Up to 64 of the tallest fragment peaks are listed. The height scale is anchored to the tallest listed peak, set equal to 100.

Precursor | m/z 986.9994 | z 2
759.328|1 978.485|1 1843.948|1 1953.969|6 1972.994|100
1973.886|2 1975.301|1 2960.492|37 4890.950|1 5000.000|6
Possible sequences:
* ERSEQELLTNIQQQEK	tentative
Peak assignments: precursor = 1972.994 | precursor-NH3(2+) = 978.485 | y15 = 1843.948 | b6 = 759.328

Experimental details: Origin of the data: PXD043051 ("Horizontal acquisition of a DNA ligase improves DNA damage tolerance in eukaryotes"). The biological source of the sample is Adineta vaga. Conditions of this sample: material: whole animal soluble protein extract. Enzymatic digestion was performed using trypsin. The data come from timsTOF Pro.